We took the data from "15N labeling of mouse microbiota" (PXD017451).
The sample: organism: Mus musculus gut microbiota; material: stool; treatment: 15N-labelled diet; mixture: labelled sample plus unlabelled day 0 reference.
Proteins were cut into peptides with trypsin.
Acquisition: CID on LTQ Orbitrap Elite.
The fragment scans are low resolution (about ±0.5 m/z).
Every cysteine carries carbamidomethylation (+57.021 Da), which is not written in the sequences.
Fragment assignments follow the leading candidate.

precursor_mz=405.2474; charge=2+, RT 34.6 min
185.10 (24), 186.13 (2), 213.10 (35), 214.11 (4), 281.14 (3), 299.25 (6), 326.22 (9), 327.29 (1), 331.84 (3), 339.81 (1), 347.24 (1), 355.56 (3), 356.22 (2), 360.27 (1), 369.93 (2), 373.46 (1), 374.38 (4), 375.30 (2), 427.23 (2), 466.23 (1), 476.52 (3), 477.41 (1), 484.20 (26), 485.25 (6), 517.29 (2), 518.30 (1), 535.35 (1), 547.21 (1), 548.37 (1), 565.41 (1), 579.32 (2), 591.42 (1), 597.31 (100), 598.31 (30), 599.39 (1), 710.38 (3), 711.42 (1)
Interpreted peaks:
* 356.22 = y3
* 427.23 = y4
* 484.20 = y5
* 597.31 = y6
* 299.25 = y6++
* 710.38 = y7
* 213.10 = b2
* 326.22 = b3
* 579.32 = y6-H2O
* 185.10 = a2
* 485.25 = y5 13C
* 598.31 = y6 13C
* 711.42 = y7 13C
Rank 1: VLLGAHSL, 0.99
Chemical formula: C37H64N10O10; Specificity: one end was not made by the enzyme; Order taken from the database: H6-L8